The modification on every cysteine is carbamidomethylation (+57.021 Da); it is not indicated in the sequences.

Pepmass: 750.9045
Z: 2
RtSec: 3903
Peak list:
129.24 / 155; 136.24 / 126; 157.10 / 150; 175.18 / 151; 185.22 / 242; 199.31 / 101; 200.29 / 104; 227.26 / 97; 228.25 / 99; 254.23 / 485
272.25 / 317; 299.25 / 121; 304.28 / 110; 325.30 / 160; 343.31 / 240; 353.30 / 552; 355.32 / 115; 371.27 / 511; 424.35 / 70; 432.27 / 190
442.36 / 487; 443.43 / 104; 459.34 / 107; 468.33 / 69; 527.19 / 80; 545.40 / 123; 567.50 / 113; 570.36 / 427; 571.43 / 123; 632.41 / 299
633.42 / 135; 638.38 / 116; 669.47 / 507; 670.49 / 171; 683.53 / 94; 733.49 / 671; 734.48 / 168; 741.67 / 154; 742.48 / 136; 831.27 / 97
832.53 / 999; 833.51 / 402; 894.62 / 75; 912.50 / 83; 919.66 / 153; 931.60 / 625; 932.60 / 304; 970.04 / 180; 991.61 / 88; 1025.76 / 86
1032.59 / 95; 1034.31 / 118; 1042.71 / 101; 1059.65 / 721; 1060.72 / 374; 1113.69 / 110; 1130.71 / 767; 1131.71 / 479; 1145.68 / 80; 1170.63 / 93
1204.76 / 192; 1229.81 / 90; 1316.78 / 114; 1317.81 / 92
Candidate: [Delta:H(2)C(2)]-ASSVAQVVTSLQER [good]
Error: +0.1 ppm
Explained intensity: 77%
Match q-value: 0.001
Protein: ATP synthase subunit alpha, chloroplastic (atpA, P56757)
Residues: 203-216
Organism: Arabidopsis thaliana
Order not shown by the fragments: A1-S2
Interpreted peaks: y7 832.53 | y10 1130.71 | y9 1059.65 | y6 733.49 | y8 931.60 | b4-H2O 353.30 | b4 371.27 | b7 669.47 | b5 442.36 | b3-H2O 254.23 | y10 isotope 1131.71 | b6 570.36 | y7 isotope 833.51 | y9 isotope 1060.72 | b3 272.25 | y8 isotope 932.60 | y5 632.41 | b2 185.22 | a4 343.31 | y3 432.27 | b7 isotope 670.49 | y6 isotope 734.48 | y1 175.18 | a2 or y1-H2O 157.10 | y5 isotope 633.42 | y4 545.40 | b6 isotope 571.43 | y12 1316.78 | y2 304.28 | y10-NH3 1113.69 | b5 isotope 443.43 | y12 isotope 1317.81 | y11 1229.81 | b5-H2O 424.35

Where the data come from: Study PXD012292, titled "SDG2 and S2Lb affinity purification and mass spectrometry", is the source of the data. The sample material stems from Arabidopsis thaliana. Proteins were digested with trypsin. Data were collected on Orbitrap Fusion. Fragment masses are of low resolution, good to about 0.5 m/z.